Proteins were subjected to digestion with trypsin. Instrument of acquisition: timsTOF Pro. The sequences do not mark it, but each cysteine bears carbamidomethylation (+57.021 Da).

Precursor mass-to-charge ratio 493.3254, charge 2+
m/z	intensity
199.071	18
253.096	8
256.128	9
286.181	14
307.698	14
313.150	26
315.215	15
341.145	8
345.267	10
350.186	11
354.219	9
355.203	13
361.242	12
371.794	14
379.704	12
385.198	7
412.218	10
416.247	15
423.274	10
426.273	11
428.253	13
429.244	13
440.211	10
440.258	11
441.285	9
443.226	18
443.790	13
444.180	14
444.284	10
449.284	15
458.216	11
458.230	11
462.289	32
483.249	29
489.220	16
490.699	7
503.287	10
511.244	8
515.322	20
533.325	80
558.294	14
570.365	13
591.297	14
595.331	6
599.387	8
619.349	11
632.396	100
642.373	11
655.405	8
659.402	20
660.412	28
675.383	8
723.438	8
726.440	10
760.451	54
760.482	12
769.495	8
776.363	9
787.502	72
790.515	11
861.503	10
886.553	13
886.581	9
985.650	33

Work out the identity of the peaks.
y6 at 659.40; y7 +K at 787.50; y8 +V at 886.58; y8 2+ at 443.79; b4 at 441.29; b6 +TL at 655.41; b7 +A at 726.44; y6-NH3 at 642.37; y7-H2O at 769.50; b4-H2O at 423.27

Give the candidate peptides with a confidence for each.
- VVKNTLALK, 99%

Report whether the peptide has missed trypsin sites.
1, namely after K3.

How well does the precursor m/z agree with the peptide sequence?
The calculated m/z equals 493.3239; accordingly, the error equals +3.1 ppm.

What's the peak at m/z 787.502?
Assignment for m/z 787.502: y7, i.e. the last 7 residues (KNTLALK), charge 1+.